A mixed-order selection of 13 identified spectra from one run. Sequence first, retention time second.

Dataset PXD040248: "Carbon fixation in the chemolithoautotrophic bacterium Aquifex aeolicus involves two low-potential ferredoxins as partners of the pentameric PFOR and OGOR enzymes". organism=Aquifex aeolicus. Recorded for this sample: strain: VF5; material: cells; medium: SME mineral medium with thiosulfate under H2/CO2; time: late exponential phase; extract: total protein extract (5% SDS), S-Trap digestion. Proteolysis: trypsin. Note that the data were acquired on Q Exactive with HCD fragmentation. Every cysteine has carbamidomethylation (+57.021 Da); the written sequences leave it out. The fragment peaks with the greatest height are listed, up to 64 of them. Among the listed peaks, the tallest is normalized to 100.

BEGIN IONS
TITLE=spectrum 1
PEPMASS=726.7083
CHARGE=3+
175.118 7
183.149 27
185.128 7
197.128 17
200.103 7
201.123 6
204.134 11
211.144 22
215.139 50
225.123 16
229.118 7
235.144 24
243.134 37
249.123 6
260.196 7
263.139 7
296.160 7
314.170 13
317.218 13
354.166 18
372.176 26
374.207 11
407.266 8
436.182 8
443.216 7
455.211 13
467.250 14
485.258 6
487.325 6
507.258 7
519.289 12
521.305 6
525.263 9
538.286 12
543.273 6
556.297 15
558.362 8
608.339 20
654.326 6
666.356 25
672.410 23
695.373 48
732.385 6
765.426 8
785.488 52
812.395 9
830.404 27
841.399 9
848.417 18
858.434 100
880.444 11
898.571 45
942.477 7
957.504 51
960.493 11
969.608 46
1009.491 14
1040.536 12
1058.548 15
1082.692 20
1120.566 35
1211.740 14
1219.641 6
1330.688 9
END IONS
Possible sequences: {"ELAQTFGTPLYVYSSNFIK": "99%"}
Identified fragments:
- y_2 +IK, 260.196
- y_3 +F, 407.266
- y_3 2+, 204.134
- y_4 +N, 521.305
- y_5 +S, 608.339
- y_6 +S, 695.373
- y_7 +Y, 858.434
- y_8 +V, 957.504
- y_9 +Y, 1120.566
- y_11 +PL, 1330.688
- b_2 +EL, 243.134
- b_3 +A, 314.170
- b_5 +QT, 543.273
- b_8 +FGT, 848.417
- b_10 +PL, 1058.548
- y_7-NH3, 841.399
- b_2-H2O, 225.123
- b_3-H2O, 296.160
- b_5-H2O, 525.263
- b_8-H2O, 830.404
- b_10-H2O, 1040.536
- a_2, 215.139
- internal-PL-CO, 183.149
- internal-LA, 185.128
- internal-AQ, 200.103
- internal-PL, 211.144
- internal-YV-CO, 235.144
- internal-TF, 249.123
- internal-YV, 263.139
- internal-PLY, 374.207
- internal-SSNF, 436.182
Probable co-eluting peptide: ELELAILNAGILGK, 2+, precursor 727.44. Ions: y_3 317.218, b_3 372.176, b_4 485.258, y_5 487.325, b_5 556.297, y_6 558.362, y_8 785.488, y_9 898.571, y_10 969.608, y_11 1082.692, y_12 1211.740
Elution time: 139.4 minutes

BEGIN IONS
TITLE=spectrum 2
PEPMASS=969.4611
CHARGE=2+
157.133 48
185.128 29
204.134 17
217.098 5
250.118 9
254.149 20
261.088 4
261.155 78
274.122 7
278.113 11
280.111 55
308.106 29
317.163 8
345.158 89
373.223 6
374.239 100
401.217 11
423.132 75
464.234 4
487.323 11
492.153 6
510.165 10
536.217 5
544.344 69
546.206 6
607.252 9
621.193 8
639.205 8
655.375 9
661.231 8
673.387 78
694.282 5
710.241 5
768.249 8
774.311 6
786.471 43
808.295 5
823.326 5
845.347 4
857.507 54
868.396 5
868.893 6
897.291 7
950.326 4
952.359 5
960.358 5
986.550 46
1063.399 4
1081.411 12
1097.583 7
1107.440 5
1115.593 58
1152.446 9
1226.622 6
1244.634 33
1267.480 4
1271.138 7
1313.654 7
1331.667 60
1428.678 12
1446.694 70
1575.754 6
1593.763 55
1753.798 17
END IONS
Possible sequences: {"AICFDSEEEAIEGILGGK": "99%"}
Identified fragments:
- y_2 +GK, 204.134
- y_3 +G, 261.155
- y_4 +L, 374.239
- y_5 +I, 487.323
- y_6 +G, 544.344
- y_7 +E, 673.387
- y_8 +I, 786.471
- y_9 +A, 857.507
- y_10 +E, 986.550
- y_11 +E, 1115.593
- y_12 +E, 1244.634
- y_13 +S, 1331.667
- y_14 +D, 1446.694
- y_15 +F, 1593.763
- y_16 +C, 1753.798
- b_2 +AI, 185.128
- b_3 +C, 345.158
- b_5 +FD, 607.252
- b_6 +S, 694.282
- b_7 +E, 823.326
- b_9 +EE, 1081.411
- b_10 +A, 1152.446
- y_7-H2O, 655.375
- y_11-H2O, 1097.583
- y_12-H2O, 1226.622
- y_13-H2O, 1313.654
- y_14-H2O, 1428.678
- y_15-H2O, 1575.754
- y_16-H2O 2+, 868.396
- y_16-NH3 2+, 868.893
- b_9-H2O, 1063.399
- a_2, 157.133
- a_3, 317.163
- internal-IC, 274.122
- internal-CF-CO, 280.111
- internal-CF, 308.106
- internal-CFD, 423.132
- internal-CFDS, 510.165
- internal-ICFD, 536.217
Elution time: 141.4 minutes

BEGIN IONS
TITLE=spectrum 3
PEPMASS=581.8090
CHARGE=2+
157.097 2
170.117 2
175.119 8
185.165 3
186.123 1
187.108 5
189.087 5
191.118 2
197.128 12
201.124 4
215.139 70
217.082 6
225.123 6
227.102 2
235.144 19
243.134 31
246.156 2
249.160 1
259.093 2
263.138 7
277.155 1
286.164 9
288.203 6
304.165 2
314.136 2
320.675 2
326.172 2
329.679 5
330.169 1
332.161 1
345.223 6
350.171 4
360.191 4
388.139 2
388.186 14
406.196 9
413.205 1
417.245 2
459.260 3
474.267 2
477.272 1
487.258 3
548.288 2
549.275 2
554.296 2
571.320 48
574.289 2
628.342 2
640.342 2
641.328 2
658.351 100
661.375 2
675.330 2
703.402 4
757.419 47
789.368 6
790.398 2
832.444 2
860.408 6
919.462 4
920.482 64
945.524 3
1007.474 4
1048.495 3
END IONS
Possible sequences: {"EIYVSPEVAR": "99%"}
Identified fragments:
- y_1 +R, 175.119
- y_2 +A, 246.156
- y_3 +V, 345.223
- y_4 +E, 474.267
- y_5 +P, 571.320
- y_5 2+, 286.164
- y_6 +S, 658.351
- y_6 2+, 329.679
- y_7 +V, 757.419
- y_8 +Y, 920.482
- b_2 +EI, 243.134
- b_3 +Y, 406.196
- y_5-NH3, 554.296
- y_5-H2O 2+, 277.155
- y_6-H2O, 640.342
- y_6-NH3, 641.328
- y_6-H2O 2+, 320.675
- b_2-H2O, 225.123
- b_3-H2O, 388.186
- b_4-H2O, 487.258
- b_5-H2O, 574.289
- a_2, 215.139
- internal-VS, 187.108
- internal-PE, 227.102
- internal-YV-CO, 235.144
- internal-YV, 263.138
- internal-SPE, 314.136
- internal-PEV, 326.172
- internal-YVS-H2O, 332.161
- internal-YVS, 350.171
- internal-VSPE, 413.205
Elution time: 74.0 minutes

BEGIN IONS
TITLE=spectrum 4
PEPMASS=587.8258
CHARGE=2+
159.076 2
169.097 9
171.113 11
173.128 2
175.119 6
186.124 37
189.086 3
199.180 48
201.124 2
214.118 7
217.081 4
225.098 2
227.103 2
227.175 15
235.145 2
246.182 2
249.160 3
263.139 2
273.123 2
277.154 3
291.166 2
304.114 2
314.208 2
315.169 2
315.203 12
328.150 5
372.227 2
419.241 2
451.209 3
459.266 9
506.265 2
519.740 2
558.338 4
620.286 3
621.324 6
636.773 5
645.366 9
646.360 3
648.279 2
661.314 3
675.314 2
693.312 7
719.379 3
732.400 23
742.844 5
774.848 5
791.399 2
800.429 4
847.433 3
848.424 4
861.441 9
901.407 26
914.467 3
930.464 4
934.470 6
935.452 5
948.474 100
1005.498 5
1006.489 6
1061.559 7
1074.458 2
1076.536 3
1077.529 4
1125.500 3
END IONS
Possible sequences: {"IISESSVGAGVR": "99%"}
Identified fragments:
- y_1 +R, 175.119
- y_5, 459.266
- y_6 +V, 558.338
- y_7 +S, 645.366
- y_8 +S, 732.400
- y_9 +E, 861.441
- y_10 +S, 948.474
- y_11 +I, 1061.559
- b_2 +II, 227.175
- b_3 +S, 314.208
- y_10-H2O, 930.464
- a_2, 199.180
- internal-IS-CO, 173.128
- internal-SE-CO, 189.086
- internal-IS, 201.124
- internal-SE, 217.081
- internal-SES, 304.114
- internal-SVGA, 315.169
Elution time: 62.1 minutes

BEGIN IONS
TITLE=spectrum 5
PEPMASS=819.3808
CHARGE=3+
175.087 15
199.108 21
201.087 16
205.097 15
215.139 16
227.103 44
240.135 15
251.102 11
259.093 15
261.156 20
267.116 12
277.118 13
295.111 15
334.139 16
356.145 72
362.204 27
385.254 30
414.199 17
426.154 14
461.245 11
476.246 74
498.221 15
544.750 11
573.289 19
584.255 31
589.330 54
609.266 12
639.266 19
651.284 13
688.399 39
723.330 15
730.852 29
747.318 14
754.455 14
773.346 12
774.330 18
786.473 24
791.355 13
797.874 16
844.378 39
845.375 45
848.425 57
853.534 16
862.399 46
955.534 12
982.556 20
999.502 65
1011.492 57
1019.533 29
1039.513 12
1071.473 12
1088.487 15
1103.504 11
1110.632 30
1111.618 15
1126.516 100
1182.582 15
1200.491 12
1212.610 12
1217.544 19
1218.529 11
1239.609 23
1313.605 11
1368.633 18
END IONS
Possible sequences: {"QKEEFEAPEEIDYCVINTNK": "99%"}
Identified fragments:
- y_2 +NK, 261.156
- y_3 +T, 362.204
- y_4 +N, 476.246
- y_5 +I, 589.330
- y_6 +V, 688.399
- y_7 +C, 848.425
- y_8 +Y, 1011.492
- y_9 +D, 1126.516
- y_10 +I, 1239.609
- y_11 +E, 1368.633
- y_13 2+ +PE, 797.874
- b_6, 791.355
- b_7 +A, 862.399
- b_9 +PE, 1088.487
- b_9 2+, 544.750
- b_10 +E, 1217.544
- b_10 2+, 609.266
- b_12 2+ +ID, 723.330
- b_2-NH3, 240.135
- b_4-NH3, 498.221
- b_6-H2O, 773.346
- b_6-NH3, 774.330
- b_7-H2O, 844.378
- b_7-NH3, 845.375
- b_9-NH3, 1071.473
- b_10-NH3, 1200.491
- b_11-NH3, 1313.605
- internal-PE-CO, 199.108
- internal-EA, 201.087
- internal-PE, 227.103
- internal-EE, 259.093
- internal-EF, 277.118
- internal-PEE, 356.145
- internal-PEEID, 584.255
- internal-PEEIDY, 747.318
Elution time: 113.3 minutes

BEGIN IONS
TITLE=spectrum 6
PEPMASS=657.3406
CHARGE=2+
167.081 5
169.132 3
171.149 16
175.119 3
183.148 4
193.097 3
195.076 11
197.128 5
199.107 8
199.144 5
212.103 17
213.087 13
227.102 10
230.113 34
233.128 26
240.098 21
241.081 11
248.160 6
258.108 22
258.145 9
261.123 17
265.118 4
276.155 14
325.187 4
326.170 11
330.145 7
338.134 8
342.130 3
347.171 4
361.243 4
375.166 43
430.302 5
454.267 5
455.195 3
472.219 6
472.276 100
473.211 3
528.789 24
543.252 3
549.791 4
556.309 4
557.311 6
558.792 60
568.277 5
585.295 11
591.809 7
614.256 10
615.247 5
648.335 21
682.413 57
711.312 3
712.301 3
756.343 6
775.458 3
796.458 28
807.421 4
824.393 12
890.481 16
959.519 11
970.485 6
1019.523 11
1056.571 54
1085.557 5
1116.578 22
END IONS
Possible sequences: {"QEPYNPIPVEK": "99%"}
Identified fragments:
- y_2 +EK, 276.155
- y_4 +PV, 472.276
- y_6 +PI, 682.413
- y_7 +N, 796.458
- y_8 +Y, 959.519
- y_9 +P, 1056.571
- y_9 2+, 528.789
- b_2 +QE, 258.108
- y_2-H2O, 258.145
- y_4-H2O, 454.267
- b_2-H2O, 240.098
- b_2-NH3, 241.081
- b_3-NH3, 338.134
- b_5-H2O, 614.256
- b_5-NH3, 615.247
- b_6-H2O, 711.312
- b_7-H2O, 824.393
- a_2, 230.113
- parent-H2O 2+, 648.335
- internal-PV-CO, 169.132
- internal-PV, 197.128
- internal-EP-CO, 199.107
- internal-NP, 212.103
- internal-EP, 227.102
- internal-PY-CO, 233.128
- internal-PY, 261.123
- internal-NPI, 325.187
- internal-PVE, 326.170
- internal-PYN, 375.166
- internal-PYNP, 472.219
Elution time: 80.0 minutes

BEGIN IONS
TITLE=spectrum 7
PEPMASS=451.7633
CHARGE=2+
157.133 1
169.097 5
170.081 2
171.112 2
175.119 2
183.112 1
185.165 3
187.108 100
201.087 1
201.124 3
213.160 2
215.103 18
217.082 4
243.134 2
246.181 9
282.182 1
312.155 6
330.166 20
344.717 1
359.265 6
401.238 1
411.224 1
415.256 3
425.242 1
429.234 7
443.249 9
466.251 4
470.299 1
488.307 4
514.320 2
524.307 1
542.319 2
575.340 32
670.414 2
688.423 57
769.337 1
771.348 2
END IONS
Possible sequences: {"DVISELVK": "99%"}
Identified fragments:
- y_2 +VK, 246.181
- y_3 +L, 359.265
- y_4 +E, 488.307
- y_5 +S, 575.340
- y_6 +I, 688.423
- y_6 2+, 344.717
- b_2 +DV, 215.103
- y_4-H2O, 470.299
- y_6-H2O, 670.414
- a_2, 187.108
- parent-NH3 2+, 443.249
- internal-IS-H2O, 183.112
- internal-VI-CO, 185.165
- internal-IS, 201.124
- internal-VI, 213.160
- internal-SE, 217.082
- internal-EL, 243.134
- internal-ISE-H2O, 312.155
- internal-ISE, 330.166
- internal-VISE, 429.234
Elution time: 110.2 minutes

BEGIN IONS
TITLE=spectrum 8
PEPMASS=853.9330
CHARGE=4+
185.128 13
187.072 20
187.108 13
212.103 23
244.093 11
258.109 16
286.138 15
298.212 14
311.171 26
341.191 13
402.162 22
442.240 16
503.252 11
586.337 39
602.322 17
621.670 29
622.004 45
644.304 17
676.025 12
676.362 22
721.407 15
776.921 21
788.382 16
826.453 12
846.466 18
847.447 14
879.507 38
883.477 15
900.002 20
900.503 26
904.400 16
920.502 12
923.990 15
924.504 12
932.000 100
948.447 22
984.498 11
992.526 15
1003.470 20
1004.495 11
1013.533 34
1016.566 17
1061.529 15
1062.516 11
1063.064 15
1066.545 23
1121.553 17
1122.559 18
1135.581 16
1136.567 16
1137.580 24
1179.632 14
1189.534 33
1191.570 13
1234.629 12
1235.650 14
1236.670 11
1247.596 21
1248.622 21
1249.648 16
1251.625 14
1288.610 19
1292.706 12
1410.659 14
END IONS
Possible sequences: {"ASDQPIYEVGEVVYPNVIM(ox)IYHPQVITHGK": "99%"}
Identified fragments:
- y_3 +HGK, 341.191
- y_4 +T, 442.240
- y_8, 879.507
- y_9 +H, 1016.566
- y_10 +Y, 1179.632
- y_11 +I, 1292.706
- y_13 2+ +IM(ox), 776.921
- y_14 2+ +V, 826.453
- y_15 2+ +N, 883.477
- y_16 2+ +P, 932.000
- y_16 3+, 621.670
- y_17 2+ +Y, 1013.533
- y_17 3+, 676.025
- y_18 2+ +V, 1063.064
- b_4, 402.162
- b_8, 904.400
- b_9 +V, 1003.470
- b_11 +GE, 1189.534
- b_12 +V, 1288.610
- y_2-NH3, 187.108
- y_16-CH4SO 2+, 900.002
- internal-EVG, 286.138
- internal-PNV, 311.171
- internal-PIYE, 503.252
- internal-PIYEV, 602.322
- y_16 3+ iso1, 622.004
- y_17 3+ iso1, 676.362
- y_16-CH4SO 2+ iso1, 900.503
Elution time: 134.9 minutes

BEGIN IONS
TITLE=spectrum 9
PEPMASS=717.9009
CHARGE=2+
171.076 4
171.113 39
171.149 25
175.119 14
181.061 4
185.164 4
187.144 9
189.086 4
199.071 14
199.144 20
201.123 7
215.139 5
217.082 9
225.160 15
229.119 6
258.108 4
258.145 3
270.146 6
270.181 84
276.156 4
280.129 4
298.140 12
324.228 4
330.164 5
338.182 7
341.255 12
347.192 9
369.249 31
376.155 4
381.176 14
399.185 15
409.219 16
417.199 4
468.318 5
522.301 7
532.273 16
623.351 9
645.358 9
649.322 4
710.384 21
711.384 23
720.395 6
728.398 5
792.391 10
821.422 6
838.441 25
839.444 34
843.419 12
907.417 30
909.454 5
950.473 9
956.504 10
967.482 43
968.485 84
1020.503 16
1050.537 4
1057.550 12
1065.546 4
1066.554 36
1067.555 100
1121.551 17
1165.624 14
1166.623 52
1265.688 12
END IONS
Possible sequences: {"GIVVVEQSTIAYR": "99%"}
Identified fragments:
- y_1 +R, 175.119
- y_2 +Y, 338.182
- y_3 +A, 409.219
- y_4 +I, 522.301
- y_5 +T, 623.351
- y_6 +S, 710.384
- y_7 +Q, 838.441
- y_8 +E, 967.482
- y_9 +V, 1066.554
- y_10 +V, 1165.624
- b_2 +GI, 171.113
- b_3 +V, 270.181
- b_4 +V, 369.249
- b_5 +V, 468.318
- y_7-NH3, 821.422
- a_4, 341.255
Elution time: 101.3 minutes

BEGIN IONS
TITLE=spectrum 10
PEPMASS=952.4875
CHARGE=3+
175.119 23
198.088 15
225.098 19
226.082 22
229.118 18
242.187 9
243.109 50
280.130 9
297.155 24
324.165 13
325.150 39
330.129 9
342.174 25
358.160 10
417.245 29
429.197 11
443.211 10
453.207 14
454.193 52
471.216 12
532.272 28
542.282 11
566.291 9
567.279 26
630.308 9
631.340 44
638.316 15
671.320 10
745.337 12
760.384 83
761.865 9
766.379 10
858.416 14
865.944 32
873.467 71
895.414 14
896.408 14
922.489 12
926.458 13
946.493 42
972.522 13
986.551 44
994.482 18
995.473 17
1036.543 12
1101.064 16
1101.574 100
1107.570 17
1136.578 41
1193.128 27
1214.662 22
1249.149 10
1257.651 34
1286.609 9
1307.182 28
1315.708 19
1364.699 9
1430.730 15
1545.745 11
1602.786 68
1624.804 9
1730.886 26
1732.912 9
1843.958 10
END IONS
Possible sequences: {"QNVELAEEVIKGDDTIDLLEVDIER": "99%"}
Identified fragments:
- y_1 +R, 175.119
- y_3 +IE, 417.245
- y_4 +D, 532.272
- y_5 +V, 631.340
- y_6 +E, 760.384
- y_7 +L, 873.467
- y_8 +L, 986.551
- y_9 +D, 1101.574
- y_10 +I, 1214.662
- y_11 +T, 1315.708
- y_12 +D, 1430.730
- y_14 +GD, 1602.786
- y_15 +K, 1730.886
- y_15 2+, 865.944
- y_16 +I, 1843.958
- y_16 2+, 922.489
- y_18 2+ +EV, 1036.543
- y_19 2+ +E, 1101.064
- y_20 2+ +A, 1136.578
- y_21 2+ +L, 1193.128
- y_22 2+ +E, 1257.651
- y_23 2+ +V, 1307.182
- b_2 +QN, 243.109
- b_3 +V, 342.174
- b_4 +E, 471.216
- y_9-H2O 2+, 542.282
- b_2-H2O, 225.098
- b_2-NH3, 226.082
- b_3-H2O, 324.165
- b_3-NH3, 325.150
- b_4-H2O, 453.207
- b_4-NH3, 454.193
- b_5-H2O, 566.291
- b_5-NH3, 567.279
- b_6-NH3, 638.316
- b_7-H2O, 766.379
- b_8-H2O, 895.414
- b_8-NH3, 896.408
- b_9-H2O, 994.482
- b_9-NH3, 995.473
- b_10-H2O, 1107.570
- b_14-H2O 2+, 761.865
- b_17-H2O 2+, 926.458
- parent-H2O 3+, 946.493
- internal-VE, 229.118
- internal-IK, 242.187
- internal-AEE, 330.129
- internal-EEV, 358.160
- internal-AEEV, 429.197
- internal-ELAE, 443.211
Elution time: 140.5 minutes

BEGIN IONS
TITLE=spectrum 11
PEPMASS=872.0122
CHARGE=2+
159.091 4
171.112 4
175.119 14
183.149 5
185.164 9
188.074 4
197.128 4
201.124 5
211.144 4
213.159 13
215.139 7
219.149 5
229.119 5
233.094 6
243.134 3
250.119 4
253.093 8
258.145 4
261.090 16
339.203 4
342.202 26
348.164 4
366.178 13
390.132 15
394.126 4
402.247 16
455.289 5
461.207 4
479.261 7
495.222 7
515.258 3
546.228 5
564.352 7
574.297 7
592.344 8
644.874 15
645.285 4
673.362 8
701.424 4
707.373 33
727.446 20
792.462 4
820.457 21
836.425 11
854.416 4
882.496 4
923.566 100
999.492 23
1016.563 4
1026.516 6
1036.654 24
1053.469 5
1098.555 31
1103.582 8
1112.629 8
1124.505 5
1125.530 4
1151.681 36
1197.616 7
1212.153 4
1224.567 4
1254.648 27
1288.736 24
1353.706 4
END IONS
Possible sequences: {"LVEIHDIPVPQTLLR": "99%"}
Identified fragments:
- y_1 +R, 175.119
- y_6, 727.446
- y_8 +PV, 923.566
- y_9 +I, 1036.654
- y_10 +D, 1151.681
- y_11 +H, 1288.736
- y_11 2+, 644.874
- y_12 2+ +I, 701.424
- b_2 +LV, 213.159
- b_3 +E, 342.202
- b_4 +I, 455.289
- b_5 +H, 592.344
- b_6 +D, 707.373
- b_7 +I, 820.457
- a_2, 185.164
- a_5, 564.352
- a_7, 792.462
- internal-IP-CO, 183.149
- internal-PV, 197.128
- internal-VE-CO, 201.124
- internal-IP, 211.144
- internal-TL, 215.139
- internal-VE, 229.119
- internal-EI, 243.134
- internal-HD, 253.093
- internal-IHD, 366.178
- internal-VEIH, 479.261
- internal-EIHD, 495.222
Elution time: 128.9 minutes

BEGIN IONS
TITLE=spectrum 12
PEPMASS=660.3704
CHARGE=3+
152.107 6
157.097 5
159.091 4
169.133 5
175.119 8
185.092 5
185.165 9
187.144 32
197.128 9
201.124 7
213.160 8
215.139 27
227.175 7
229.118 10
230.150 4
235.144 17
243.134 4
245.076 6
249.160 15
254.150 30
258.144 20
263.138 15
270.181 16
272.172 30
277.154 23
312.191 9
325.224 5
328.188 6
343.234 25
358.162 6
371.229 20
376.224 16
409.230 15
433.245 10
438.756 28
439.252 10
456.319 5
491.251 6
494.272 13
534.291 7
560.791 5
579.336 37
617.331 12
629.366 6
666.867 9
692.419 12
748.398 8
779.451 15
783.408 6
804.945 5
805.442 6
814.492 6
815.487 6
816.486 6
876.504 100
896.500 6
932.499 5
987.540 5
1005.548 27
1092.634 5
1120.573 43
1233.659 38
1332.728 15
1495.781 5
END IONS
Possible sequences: {"LTGVLYVLDEPSIGLHPR": "99%"}
Identified fragments:
- y_1 +R, 175.119
- y_2 +P, 272.172
- y_3 +H, 409.230
- y_5 +GL, 579.336
- y_6 +I, 692.419
- y_7 +S, 779.451
- y_8 +P, 876.504
- y_8 2+, 438.756
- y_9 +E, 1005.548
- y_10 +D, 1120.573
- y_10 2+, 560.791
- y_11 +L, 1233.659
- y_11 2+, 617.331
- y_12 +V, 1332.728
- y_12 2+, 666.867
- y_13 +Y, 1495.781
- y_13 2+, 748.398
- y_14 2+ +L, 804.945
- b_2 +LT, 215.139
- b_4 +GV, 371.229
- y_9-H2O, 987.540
- y_9-H2O 2+, 494.272
- b_2-H2O, 197.128
- b_3-H2O, 254.150
- b_6-H2O, 629.366
- a_2, 187.144
- a_4, 343.234
- internal-GV, 157.097
- internal-PS, 185.092
- internal-VL-CO, 185.165
- internal-SI, 201.124
- internal-VL, 213.160
- internal-LD, 229.118
- internal-YV-CO, 235.144
- internal-DE, 245.076
- internal-LY-CO, 249.160
- internal-TGV, 258.144
- internal-YV, 263.138
- internal-GVL, 270.181
- internal-LY, 277.154
- internal-VLD, 328.188
- internal-LDE, 358.162
- internal-VLY, 376.224
- internal-GVLY, 433.245
- internal-YVLD, 491.251
- y_14 2+ iso1, 805.442
Elution time: 132.0 minutes

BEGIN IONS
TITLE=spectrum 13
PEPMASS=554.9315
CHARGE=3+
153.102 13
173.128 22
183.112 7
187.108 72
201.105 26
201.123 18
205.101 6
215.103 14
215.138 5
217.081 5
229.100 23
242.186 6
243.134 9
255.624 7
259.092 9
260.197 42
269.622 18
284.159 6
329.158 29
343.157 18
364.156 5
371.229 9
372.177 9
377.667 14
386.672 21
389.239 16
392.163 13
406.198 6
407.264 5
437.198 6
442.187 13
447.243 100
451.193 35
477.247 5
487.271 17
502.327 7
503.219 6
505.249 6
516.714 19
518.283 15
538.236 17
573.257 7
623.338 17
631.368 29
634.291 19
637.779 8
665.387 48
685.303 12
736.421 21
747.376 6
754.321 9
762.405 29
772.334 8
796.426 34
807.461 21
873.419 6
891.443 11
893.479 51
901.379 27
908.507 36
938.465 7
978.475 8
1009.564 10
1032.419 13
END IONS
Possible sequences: {"HRDEFSEMLEELK": "99%"}
Identified fragments:
- y_2 +LK, 260.197
- y_3 +E, 389.239
- y_4 +E, 518.283
- y_5 +L, 631.368
- y_6 +M, 762.405
- y_7 +E, 891.443
- y_8 +S, 978.475
- b_3 2+ +HRD, 205.101
- b_4 +E, 538.236
- b_4 2+, 269.622
- b_5 +F, 685.303
- b_5 2+, 343.157
- b_6 +S, 772.334
- b_6 2+, 386.672
- b_7 +E, 901.379
- b_7 2+, 451.193
- b_8 +M, 1032.419
- b_8 2+, 516.714
- b_9 2+ +L, 573.257
- b_10 2+ +E, 637.779
- y_2-H2O, 242.186
- y_3-H2O, 371.229
- b_3-NH3, 392.163
- b_6-H2O, 754.321
- b_6-H2O 2+, 377.667
- b_7-H2O 2+, 442.187
- internal-LEE, 372.177
- internal-EMLE, 503.219
Elution time: 119.3 minutes